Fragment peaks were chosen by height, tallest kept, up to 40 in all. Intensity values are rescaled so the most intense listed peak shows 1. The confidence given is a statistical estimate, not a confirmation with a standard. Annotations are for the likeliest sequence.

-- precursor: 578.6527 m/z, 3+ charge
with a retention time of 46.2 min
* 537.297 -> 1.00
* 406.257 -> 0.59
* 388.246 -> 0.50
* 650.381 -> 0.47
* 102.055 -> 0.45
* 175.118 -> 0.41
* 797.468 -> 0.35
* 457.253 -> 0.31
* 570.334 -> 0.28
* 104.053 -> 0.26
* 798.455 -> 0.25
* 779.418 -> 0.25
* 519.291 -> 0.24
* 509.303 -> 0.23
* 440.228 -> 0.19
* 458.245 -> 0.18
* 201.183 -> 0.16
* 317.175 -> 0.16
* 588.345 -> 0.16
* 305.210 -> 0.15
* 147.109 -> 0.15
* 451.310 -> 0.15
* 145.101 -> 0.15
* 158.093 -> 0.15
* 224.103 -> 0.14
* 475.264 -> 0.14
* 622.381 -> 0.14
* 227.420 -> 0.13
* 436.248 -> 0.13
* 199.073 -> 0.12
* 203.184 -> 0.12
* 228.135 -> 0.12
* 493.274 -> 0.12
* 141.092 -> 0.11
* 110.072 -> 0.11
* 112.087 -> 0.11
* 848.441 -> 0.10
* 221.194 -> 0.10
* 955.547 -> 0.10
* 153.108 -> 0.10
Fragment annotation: no assignments
Best match: unknown
Neutral mass: 1732.936 Da

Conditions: Sampled organism(s): Capra hircus. Recorded for this sample: strain: Anhui white goat; material: ovary; itraq mix: prepubertal and pubertal ovaries. Digestion of the proteins employed trypsin. Instrument = Q Exactive HF.